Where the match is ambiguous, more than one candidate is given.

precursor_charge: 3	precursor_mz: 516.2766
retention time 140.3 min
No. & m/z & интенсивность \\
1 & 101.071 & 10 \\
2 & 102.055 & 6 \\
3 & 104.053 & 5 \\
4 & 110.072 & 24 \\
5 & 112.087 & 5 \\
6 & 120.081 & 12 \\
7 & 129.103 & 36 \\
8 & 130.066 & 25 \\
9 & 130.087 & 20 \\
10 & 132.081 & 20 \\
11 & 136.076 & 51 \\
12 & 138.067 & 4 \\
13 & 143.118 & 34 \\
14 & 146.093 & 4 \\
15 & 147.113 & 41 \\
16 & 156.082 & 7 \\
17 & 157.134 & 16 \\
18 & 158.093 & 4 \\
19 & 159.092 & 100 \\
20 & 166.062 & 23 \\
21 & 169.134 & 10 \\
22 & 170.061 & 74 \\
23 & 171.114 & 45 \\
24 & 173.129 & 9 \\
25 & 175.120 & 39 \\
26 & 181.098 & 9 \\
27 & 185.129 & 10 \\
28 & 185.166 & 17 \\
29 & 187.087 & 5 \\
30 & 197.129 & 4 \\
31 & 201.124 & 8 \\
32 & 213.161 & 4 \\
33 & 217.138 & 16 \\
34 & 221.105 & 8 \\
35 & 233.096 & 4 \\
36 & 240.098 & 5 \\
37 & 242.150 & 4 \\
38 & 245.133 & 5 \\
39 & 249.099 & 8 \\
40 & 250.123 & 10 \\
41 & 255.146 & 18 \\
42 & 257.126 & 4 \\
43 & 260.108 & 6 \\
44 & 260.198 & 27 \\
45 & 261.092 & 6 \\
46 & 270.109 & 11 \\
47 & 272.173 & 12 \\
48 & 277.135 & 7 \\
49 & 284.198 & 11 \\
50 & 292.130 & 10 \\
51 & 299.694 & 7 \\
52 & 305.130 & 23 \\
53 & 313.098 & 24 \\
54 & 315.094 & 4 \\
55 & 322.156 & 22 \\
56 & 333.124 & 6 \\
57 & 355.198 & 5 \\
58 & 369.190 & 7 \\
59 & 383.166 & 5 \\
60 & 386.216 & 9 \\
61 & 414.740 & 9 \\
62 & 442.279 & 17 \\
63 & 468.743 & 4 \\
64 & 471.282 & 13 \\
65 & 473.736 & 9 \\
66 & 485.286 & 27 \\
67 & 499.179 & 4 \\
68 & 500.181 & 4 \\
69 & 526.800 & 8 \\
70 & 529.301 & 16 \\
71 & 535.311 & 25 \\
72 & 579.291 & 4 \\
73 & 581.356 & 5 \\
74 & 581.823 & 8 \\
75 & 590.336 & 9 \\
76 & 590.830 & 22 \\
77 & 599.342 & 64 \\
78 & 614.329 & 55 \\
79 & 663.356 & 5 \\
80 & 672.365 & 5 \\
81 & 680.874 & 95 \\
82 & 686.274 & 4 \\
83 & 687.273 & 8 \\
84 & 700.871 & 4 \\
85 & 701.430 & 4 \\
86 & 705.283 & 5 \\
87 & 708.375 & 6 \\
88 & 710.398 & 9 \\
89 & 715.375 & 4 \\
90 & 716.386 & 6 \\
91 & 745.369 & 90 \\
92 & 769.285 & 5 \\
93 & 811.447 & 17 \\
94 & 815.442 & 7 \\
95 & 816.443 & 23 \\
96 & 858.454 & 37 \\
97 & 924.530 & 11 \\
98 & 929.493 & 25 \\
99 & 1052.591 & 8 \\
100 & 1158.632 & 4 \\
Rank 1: WYQQLTERPAVR
Match confidence: confident
Chemical formula: C70H107N21O19; Monoisotopic mass: 1545.8052 Da; Intensity explained: 34%; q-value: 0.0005; Measured neutral mass: 1545.808 Da
Fragment annotation:
imm W 159.092
y11^2 680.874
y10^2 599.342
imm Y 136.076
y1 175.120
y9^2 535.311
a2 322.156
y10-17^2 590.830
y4 442.279
y7-17 811.447
y8^2 471.282
y8-17 924.530
imm Q 101.071
y7^2 414.740
y10-18^2 590.336
y6-17 710.398
y9-17 1052.591
y9-17^2 526.800
y5^2 299.694
imm E 102.055
y5-17 581.356
y11-17^2 672.365
imm R-17 112.087
y1-17 158.093

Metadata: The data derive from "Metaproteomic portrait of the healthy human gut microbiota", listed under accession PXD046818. Re-analysis of ten public label-free fecal metaproteomics datasets from healthy adults across several countries, aiming to define core and variable gut microbial functions and taxon contributions to metabolic pathways. Results are rank-based or averaged across datasets because preparation and analytical methods differ. Conditions of this sample: organism: human gut metagenome; material: feces; clinical group: healthy. The enzyme used for digestion was trypsin. Setup: orbitrap, HCD.